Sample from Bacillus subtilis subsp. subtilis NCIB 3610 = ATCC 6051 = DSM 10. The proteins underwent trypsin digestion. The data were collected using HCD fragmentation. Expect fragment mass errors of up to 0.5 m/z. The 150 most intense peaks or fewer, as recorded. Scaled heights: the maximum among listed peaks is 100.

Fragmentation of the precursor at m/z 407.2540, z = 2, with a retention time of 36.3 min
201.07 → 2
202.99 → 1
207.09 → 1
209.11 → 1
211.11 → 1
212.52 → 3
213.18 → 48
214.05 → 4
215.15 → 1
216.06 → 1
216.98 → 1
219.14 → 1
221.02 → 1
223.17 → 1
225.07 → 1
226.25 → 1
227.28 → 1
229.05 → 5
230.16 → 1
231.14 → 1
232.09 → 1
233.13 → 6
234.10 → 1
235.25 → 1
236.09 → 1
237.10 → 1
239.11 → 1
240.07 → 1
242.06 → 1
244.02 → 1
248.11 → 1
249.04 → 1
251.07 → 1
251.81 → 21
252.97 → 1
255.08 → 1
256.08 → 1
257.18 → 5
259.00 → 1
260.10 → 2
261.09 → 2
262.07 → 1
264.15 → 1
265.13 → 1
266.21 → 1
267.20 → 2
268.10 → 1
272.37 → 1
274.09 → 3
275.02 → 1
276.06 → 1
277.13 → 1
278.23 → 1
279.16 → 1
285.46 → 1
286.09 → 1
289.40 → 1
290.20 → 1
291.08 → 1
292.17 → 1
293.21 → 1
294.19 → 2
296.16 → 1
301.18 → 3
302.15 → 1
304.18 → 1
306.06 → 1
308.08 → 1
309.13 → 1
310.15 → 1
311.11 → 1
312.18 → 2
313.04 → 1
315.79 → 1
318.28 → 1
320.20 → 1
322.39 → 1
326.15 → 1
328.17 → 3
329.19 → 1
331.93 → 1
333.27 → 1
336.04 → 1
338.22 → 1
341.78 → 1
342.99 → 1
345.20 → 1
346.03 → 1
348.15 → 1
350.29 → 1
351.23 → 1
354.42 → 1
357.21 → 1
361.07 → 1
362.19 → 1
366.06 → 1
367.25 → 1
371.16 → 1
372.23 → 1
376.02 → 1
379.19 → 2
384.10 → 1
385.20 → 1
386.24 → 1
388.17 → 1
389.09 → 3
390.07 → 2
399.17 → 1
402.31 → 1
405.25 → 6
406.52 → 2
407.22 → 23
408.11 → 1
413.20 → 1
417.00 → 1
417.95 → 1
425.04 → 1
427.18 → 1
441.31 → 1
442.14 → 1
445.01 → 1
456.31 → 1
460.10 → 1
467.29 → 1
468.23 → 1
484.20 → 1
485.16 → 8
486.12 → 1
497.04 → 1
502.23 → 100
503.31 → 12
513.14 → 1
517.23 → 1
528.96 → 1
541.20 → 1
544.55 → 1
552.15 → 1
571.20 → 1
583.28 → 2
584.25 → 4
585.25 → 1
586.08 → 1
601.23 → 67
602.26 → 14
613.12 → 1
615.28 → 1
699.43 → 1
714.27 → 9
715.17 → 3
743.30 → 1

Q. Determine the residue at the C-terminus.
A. That is arginine (R).

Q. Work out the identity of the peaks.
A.
- 502.23: y4
- 601.23: y5
- 213.18: b2
- 251.81: y4^2+
- 602.26: y5 iso1
- 503.31: y4 iso1
- 714.27: y6
- 485.16: y4-NH3
- 405.25: y3
- 257.18: y2-NH3
- 584.25: y5-NH3
- 274.09: y2
- 715.17: y6 iso1
- 301.18: y5^2+
- 312.18: b3
- 486.12: y4-NH3 iso1
- 585.25: y5-NH3 iso1

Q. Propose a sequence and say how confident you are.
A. {"VIVPMVR": "very high"}

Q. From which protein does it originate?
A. UPF0699 transmembrane protein YdbS (ydbS, P96615), residues 96 to 102.

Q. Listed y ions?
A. y2, y3, y4, y5 and y6.

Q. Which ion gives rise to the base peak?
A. You are looking at y4 at m/z 502.23, which corresponds to the last 4 residues (PMVR), charge 1+.